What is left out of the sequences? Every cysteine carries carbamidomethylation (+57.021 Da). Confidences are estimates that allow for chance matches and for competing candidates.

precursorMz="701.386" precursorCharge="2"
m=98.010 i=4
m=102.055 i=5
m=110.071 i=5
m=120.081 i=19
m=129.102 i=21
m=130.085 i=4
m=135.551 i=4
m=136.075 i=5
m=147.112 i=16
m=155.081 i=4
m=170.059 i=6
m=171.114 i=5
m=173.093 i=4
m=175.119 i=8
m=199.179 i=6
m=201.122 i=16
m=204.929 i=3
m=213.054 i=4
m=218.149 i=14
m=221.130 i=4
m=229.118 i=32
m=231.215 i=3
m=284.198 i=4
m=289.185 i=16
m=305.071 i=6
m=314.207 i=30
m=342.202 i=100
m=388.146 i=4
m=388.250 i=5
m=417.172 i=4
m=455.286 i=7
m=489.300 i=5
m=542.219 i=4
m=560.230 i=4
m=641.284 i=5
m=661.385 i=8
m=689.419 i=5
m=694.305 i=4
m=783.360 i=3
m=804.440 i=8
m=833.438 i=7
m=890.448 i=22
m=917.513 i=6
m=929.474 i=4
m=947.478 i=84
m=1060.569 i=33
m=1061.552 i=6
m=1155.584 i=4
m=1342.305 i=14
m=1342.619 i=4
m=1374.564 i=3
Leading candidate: [Formyl]-TVIIGGGDTATVAAK
Estimated probability: 0.80
Runners-up: other - 0.20
Precursor neutral mass: 1400.757 Da
Interpreted peaks: {"147.112": "y1", "218.149": "y2", "289.185": "y3", "388.250": "y4", "489.300": "y5", "661.385": "y7", "833.438": "y9", "890.448": "y10", "947.478": "y11", "1060.569": "y12", "229.118": "b2", "342.202": "b3", "455.286": "b4", "129.102": "y1-H2O", "130.085": "y1-NH3", "929.474": "y11-H2O", "102.055": "a1", "201.122": "a2", "314.207": "a3", "155.081": "internal TA-H2O", "171.114": "internal IG", "173.093": "internal TA", "284.198": "internal IIG"}

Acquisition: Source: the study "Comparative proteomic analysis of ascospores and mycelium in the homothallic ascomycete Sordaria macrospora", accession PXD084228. The sample is from Sordaria macrospora. Cleaved with trypsin. Instrument used: Q Exactive HF. Fragmentation used: HCD.